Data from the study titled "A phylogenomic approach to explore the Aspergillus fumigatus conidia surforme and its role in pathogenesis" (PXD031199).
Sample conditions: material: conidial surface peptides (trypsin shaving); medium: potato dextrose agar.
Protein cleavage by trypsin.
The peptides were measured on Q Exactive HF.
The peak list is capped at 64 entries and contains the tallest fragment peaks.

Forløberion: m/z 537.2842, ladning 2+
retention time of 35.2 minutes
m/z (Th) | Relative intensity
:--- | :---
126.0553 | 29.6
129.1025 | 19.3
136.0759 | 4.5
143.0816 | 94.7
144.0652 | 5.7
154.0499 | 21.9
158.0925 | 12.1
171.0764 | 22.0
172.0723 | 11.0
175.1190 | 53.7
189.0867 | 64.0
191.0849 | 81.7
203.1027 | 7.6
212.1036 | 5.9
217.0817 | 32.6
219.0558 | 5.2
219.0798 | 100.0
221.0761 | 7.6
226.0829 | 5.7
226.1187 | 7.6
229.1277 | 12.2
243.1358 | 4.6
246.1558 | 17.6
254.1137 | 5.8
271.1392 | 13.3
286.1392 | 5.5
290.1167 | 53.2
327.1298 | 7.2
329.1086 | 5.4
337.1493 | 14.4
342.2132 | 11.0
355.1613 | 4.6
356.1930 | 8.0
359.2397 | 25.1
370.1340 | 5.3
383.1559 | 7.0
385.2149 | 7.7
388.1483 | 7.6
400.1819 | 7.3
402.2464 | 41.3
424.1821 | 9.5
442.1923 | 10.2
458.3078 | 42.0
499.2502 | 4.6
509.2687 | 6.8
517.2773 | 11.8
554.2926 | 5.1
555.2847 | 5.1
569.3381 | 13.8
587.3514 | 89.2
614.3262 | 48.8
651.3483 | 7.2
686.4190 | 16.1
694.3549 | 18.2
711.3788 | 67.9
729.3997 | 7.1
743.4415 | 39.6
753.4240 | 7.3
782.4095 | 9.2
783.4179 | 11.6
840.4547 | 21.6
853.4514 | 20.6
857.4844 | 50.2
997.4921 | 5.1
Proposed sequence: SENGVEVIAR
Posterior probability: 0.99
Alternatives: none close
Mods: none
Chemical formula: C44H76N14O17
Calculated mass: 1072.5513 Da
Intensity explained: 39%
Bond coverage: 8 of 9
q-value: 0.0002
From protein: Amine oxidase domain-containing protein (CNMCM8927_004157, A0AAN5YF65)
Protein positions: 252-261
Residues the ladder does not order: S1-E2
Labelled peaks: 158.09 y1-NH3+, 175.12 y1+, 189.09 a2+, 217.08 b2+, 229.13 y2-NH3+, 246.16 y2+, 271.14 internal NGV, 286.14 internal GVE, 342.21 y3-NH3+, 359.24 y3+, 370.13 b4-H2O+, 388.15 b4+, 400.18 internal ENGV, 458.31 y4+, 569.34 y5-H2O+, 587.35 y5+, 686.42 y6+, 743.44 y7+, 840.45 y8-NH3+, 857.48 y8+